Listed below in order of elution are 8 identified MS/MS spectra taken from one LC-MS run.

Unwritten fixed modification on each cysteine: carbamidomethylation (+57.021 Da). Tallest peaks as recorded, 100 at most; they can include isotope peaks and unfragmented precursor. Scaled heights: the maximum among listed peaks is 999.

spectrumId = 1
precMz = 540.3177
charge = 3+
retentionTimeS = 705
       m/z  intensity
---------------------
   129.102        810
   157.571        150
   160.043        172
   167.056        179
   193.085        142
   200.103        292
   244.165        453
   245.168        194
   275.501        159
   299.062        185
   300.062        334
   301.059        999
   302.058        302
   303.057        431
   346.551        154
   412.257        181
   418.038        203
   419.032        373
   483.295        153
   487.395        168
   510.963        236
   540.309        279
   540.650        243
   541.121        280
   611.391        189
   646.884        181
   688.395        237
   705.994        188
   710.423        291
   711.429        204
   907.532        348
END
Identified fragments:
129.102  y1-H2O
200.103  b2
244.165  y2
412.257  y4
483.295  y5
611.391  y6
688.395  b14²⁺
710.423  y14²⁺
907.532  y9
Candidate: AQKGQKAPAQKAPAPK
ID confidence: very likely, 90%
Other contenders: none
Calculated mass: 1617.9315 Da
Error: -0.1 ppm
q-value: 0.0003
Source protein: Large ribosomal subunit protein eL14 (RPL14, P50914)
Order taken from the database: A1-Q2, K3-A7, P8-Q10, P13-A14, P15-K16

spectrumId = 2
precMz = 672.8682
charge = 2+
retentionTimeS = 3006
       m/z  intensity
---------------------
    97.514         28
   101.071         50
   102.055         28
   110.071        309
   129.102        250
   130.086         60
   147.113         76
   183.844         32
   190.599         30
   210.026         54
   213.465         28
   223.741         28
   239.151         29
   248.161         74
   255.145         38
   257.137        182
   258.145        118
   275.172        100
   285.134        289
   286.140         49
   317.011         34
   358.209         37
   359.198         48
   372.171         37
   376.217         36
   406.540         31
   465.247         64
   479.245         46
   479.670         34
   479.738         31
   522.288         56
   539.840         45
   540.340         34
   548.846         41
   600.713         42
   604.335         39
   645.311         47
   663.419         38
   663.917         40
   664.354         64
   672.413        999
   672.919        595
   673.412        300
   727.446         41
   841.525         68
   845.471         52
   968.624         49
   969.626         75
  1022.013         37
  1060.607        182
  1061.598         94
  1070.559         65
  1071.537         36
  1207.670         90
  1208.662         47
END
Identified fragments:
101.071  Q immonium
102.055  E immonium
110.071  H immonium
129.102  y1-H2O
130.086  y1-NH3
147.113  y1
257.137  a2
258.145  y2-NH3
275.172  y2
285.134  b2
286.140  b2 isotope
372.171  b3
479.245  b8²⁺
522.288  y9-NH3²⁺
604.335  y10²⁺
664.354  precursor-NH3²⁺
845.471  y7
1060.607  y9
1070.559  b9
1207.670  y10
Candidate: HFSKTNELLQK
ID confidence: near certain, 99%
Other contenders: none
Calculated mass: 1343.7197 Da
Error: +1.6 ppm
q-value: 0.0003
Source protein: Uracil-DNA glycosylase (UNG, P13051)
Order taken from the database: T5-L8

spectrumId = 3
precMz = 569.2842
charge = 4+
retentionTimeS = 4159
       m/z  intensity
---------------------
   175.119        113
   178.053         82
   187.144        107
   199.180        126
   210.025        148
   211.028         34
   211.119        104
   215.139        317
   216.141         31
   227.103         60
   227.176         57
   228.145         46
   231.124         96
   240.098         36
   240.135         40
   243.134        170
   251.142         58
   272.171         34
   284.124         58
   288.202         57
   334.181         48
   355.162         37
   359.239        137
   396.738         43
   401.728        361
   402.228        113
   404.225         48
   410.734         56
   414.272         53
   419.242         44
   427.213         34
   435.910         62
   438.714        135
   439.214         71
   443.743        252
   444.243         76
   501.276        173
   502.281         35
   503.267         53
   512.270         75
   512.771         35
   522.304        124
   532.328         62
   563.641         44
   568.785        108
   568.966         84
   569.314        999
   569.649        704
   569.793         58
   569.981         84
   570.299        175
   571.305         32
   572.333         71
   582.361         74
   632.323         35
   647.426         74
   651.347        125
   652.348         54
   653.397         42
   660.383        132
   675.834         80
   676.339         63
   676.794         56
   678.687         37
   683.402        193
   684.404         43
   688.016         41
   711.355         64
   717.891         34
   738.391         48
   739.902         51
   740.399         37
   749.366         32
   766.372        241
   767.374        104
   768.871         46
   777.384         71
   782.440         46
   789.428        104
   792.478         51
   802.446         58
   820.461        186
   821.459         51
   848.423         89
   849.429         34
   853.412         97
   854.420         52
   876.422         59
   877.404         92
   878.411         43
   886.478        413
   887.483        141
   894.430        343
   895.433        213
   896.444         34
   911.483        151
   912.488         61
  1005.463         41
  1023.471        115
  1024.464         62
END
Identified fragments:
175.119  y1
251.142  y5²⁺
334.181  b7²⁺
404.225  y4
427.213  b9²⁺
501.276  y5
502.281  y5 isotope
632.323  y12²⁺
675.834  y13²⁺
676.339  y13²⁺ isotope
711.355  y14²⁺
738.391  b8
749.366  b16²⁺
768.871  y15²⁺
777.384  y7
848.423  y8
849.429  y8 isotope
853.412  b9
854.420  b9 isotope
Candidate: GGARVEPADASGTEKAFEPATGR
ID confidence: near certain, 99%
Other contenders: none
Calculated mass: 2273.1036 Da
Error: +1.8 ppm
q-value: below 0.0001
Source protein: 4-trimethylaminobutyraldehyde dehydrogenase (ALDH9A1, P49189)
Order taken from the database: G1-P7, G12-K15, F17-E18, A20-G22
Further peaks fit a co-eluting peptide: LEQDEYALR, 2+, precursor 568.78. Ions: b2 243.134, y2 288.202, y3 359.239, y4 522.304, y5 651.347, y6 766.372, y7 894.430, y8 1023.471

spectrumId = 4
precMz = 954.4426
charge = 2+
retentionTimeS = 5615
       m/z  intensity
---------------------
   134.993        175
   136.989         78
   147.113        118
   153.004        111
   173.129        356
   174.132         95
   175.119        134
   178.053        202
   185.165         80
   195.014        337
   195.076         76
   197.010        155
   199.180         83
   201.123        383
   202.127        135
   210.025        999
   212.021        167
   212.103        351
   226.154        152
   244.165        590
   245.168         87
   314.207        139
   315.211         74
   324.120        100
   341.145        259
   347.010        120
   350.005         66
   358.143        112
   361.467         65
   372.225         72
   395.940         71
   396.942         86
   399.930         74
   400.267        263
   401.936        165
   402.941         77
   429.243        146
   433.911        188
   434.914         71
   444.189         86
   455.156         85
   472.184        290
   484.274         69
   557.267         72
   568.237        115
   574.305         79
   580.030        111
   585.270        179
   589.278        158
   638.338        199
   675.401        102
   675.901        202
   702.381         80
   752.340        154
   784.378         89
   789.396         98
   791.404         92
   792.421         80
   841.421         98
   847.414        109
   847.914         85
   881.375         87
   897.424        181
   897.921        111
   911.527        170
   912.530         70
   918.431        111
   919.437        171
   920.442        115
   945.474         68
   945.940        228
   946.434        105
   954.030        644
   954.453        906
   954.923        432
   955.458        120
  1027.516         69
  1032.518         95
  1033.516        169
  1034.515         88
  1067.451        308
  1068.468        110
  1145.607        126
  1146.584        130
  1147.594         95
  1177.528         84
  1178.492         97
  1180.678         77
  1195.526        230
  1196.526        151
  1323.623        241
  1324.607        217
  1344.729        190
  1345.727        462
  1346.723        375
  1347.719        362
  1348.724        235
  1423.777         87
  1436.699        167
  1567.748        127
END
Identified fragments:
147.113  y1
195.076  b2-NH3
212.103  b2
226.154  y2-H2O
244.165  y2
245.168  y2 isotope
324.120  b3-NH3
341.145  b3
358.143  internal-PEM
372.225  y3
429.243  y4
444.189  a4
455.156  b4-NH3
472.184  b4
568.237  b5-NH3
585.270  b5
589.278  y5
752.340  y6
784.378  y12²⁺
841.421  b7
881.375  y7
897.424  y14²⁺
897.921  y14²⁺ isotope
945.940  precursor-NH3²⁺
946.434  precursor-NH3²⁺ isotope
1027.516  b8
1067.451  y8
1177.528  y9-H2O
1178.492  y9-NH3
1195.526  y9
1196.526  y9 isotope
1323.623  y10
1436.699  y11
1567.748  y12
Candidate: NPEMLKQWEYCGQPK
ID confidence: near certain, 99%
Other contenders: none
Calculated mass: 1906.8706 Da
Error: +0.0 ppm
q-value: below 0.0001
Source protein: Peptidyl-tRNA hydrolase 2, mitochondrial (PTRH2, Q9Y3E5)
Order taken from the database: none

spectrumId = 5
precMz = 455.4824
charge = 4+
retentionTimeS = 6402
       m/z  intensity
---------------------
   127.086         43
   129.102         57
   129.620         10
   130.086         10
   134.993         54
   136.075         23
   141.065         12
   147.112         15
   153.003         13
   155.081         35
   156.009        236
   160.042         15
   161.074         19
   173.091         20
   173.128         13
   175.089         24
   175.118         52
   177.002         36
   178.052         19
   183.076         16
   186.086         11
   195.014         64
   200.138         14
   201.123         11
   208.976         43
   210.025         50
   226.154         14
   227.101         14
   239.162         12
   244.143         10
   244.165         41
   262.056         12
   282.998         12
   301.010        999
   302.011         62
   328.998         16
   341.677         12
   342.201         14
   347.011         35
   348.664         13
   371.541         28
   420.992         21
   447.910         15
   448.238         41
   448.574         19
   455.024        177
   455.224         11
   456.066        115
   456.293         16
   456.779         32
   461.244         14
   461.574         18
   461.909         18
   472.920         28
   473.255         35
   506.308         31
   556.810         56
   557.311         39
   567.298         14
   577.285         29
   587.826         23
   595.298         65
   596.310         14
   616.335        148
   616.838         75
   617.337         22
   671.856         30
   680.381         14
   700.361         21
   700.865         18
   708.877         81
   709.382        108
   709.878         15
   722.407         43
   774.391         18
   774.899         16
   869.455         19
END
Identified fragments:
173.091  a2
175.118  y1
183.076  b2-H2O
472.920  y12³⁺
473.255  y12³⁺ isotope
506.308  y4
587.826  y9²⁺
616.335  y10²⁺
616.838  y10²⁺ isotope
617.337  y10²⁺ 2nd isotope
671.856  y11-NH3²⁺
700.361  y12-NH3²⁺
700.865  y12-NH3²⁺ isotope
708.877  y12²⁺
709.382  y12²⁺ isotope
709.878  y12²⁺ 2nd isotope
774.391  y13²⁺
774.899  y13²⁺ isotope
Candidate: EAAMGQGFDRHLFALR
ID confidence: very likely, 90%
Other contenders: none
Calculated mass: 1817.8995 Da
Error: +0.5 ppm
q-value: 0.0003
Order taken from the database: E1-A3, G5-Q6, F8-L12, F13-L15

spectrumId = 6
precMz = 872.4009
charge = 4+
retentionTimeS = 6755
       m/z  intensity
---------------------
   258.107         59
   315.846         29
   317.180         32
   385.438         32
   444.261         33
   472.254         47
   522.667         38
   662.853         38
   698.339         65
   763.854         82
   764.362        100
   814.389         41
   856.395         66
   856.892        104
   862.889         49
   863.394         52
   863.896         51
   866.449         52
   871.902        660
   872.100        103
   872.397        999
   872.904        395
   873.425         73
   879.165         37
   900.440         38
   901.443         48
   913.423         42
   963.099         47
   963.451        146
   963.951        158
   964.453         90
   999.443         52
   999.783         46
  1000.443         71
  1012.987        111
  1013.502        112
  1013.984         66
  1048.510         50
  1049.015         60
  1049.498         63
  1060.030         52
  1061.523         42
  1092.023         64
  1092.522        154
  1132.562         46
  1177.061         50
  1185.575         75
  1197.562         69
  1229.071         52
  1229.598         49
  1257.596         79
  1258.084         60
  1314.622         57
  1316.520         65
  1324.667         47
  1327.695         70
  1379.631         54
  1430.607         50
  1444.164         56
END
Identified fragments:
472.254  b5
856.892  y14²⁺
913.423  y15²⁺
963.099  y25³⁺
1013.502  y17²⁺
1092.522  y19²⁺
1177.061  y20-NH3²⁺
1185.575  y20²⁺
1229.071  y21²⁺
1257.596  y22²⁺
1379.631  y24²⁺
1444.164  y25²⁺
Candidate: AMLGVQEEDGSWSAVTLSNDHNAQDERELER
ID confidence: very likely, 90%
Other contenders: none
Calculated mass: 3485.5754 Da
Error: -0.2 ppm
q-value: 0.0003
Source protein: [Pyruvate dehydrogenase [acetyl-transferring]]-phosphatase 1, mitochondrial (Pdp1, Q05BF9)
Order taken from the database: A1-V5, E8-D9, S13-A14, V15-T16, S18-R31

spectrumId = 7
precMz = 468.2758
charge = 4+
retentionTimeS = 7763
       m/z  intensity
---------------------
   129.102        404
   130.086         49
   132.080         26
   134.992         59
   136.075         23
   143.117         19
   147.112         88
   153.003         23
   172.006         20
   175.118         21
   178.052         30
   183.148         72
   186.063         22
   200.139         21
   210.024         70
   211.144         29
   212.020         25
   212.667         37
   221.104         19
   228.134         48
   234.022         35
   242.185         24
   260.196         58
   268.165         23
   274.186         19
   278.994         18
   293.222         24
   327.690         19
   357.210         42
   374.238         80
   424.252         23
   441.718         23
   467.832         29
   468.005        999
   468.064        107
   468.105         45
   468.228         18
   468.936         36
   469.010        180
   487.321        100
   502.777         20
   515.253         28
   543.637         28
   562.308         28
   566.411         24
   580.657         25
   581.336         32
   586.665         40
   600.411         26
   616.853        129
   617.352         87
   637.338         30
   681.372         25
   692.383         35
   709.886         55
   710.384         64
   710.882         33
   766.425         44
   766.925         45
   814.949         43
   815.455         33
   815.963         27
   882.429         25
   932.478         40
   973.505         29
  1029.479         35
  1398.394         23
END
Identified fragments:
129.102  y1-H2O
130.086  y1-NH3
147.112  y1
242.185  b2
260.196  y2
268.165  internal-PLG
357.210  y3-NH3
374.238  y3
487.321  y4
543.637  y14³⁺
562.308  b10²⁺
581.336  y9²⁺
600.411  y5
616.853  y10²⁺
617.352  y10²⁺ isotope
681.372  y11²⁺
692.383  b12²⁺
709.886  y12²⁺
710.384  y12²⁺ isotope
710.882  y12²⁺ 2nd isotope
766.425  y13²⁺
766.925  y13²⁺ isotope
814.949  y14²⁺
815.455  y14²⁺ isotope
815.963  y14²⁺ 2nd isotope
Candidate: LKPLGEAEREFILNLK
ID confidence: near certain, 99%
Other contenders: none
Calculated mass: 1869.0724 Da
Error: +0.9 ppm
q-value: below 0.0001
Source protein: Neurolysin, mitochondrial (NLN, Q9BYT8)
Order taken from the database: L1-K2, E8-E10

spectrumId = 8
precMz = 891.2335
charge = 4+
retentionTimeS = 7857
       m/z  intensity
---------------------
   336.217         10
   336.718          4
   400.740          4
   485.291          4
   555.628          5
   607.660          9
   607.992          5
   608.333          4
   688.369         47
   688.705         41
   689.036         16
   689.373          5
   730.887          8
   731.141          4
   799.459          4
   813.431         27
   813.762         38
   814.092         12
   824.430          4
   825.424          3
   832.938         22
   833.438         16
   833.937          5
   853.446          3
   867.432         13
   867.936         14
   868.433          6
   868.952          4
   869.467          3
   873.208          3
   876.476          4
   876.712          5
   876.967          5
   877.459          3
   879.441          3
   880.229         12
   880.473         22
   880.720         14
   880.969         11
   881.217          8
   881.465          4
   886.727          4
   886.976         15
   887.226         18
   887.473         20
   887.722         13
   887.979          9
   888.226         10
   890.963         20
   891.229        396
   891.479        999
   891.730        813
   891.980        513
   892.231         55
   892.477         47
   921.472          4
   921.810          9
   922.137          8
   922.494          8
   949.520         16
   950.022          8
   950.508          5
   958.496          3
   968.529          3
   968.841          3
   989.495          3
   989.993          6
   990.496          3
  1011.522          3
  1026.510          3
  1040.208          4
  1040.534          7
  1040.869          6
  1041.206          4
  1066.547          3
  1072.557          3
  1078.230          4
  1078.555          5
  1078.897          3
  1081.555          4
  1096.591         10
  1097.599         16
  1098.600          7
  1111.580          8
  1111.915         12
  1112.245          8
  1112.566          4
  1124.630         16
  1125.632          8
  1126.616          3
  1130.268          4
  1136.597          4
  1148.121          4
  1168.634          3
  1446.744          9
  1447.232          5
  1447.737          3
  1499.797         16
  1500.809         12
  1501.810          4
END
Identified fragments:
336.217  y6²⁺
336.718  y6²⁺ isotope
400.740  y7²⁺
555.628  y15³⁺
607.660  y16³⁺
607.992  y16³⁺ isotope
688.369  y18³⁺
688.705  y18³⁺ isotope
689.036  y18³⁺ 2nd isotope
689.373  y18³⁺ 3rd isotope
799.459  b7
813.431  y21³⁺
813.762  y21³⁺ isotope
814.092  y21³⁺ 2nd isotope
824.430  y15-NH3²⁺
832.938  y15²⁺
833.438  y15²⁺ isotope
833.937  y15²⁺ 2nd isotope
886.727  precursor-H2O⁴⁺
886.976  precursor-NH3⁴⁺
887.226  precursor-NH3⁴⁺ isotope
887.473  precursor-NH3⁴⁺ 2nd isotope
887.722  precursor-NH3⁴⁺ 3rd isotope
891.229  precursor⁴⁺
891.479  precursor⁴⁺ isotope
891.730  precursor⁴⁺ 2nd isotope
891.980  precursor⁴⁺ 3rd isotope
921.472  b24³⁺
921.810  y24³⁺
922.137  y24³⁺ isotope
949.520  b16²⁺
950.022  b16²⁺ isotope
1026.510  y9-NH3
1124.630  b10
1125.632  b10 isotope
1499.797  b13
1500.809  b13 isotope
1501.810  b13 2nd isotope
Candidate: VLTLSERPLDFLDLERPPTTPQNEEIRAVGR
ID confidence: very likely, 90%
Other contenders: none
Calculated mass: 3560.8951 Da
Error: +2.7 ppm
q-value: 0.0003
Source protein: Mitochondrial fission factor (MFF, Q9GZY8)
Order taken from the database: V1-R7, P8-D10, F11-D13, L14-E15, P17-E24, I26-R31

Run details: Organisms in this study: Homo sapiens and Mus musculus. Proteins were digested with trypsin. The spectra were recorded on Q Exactive.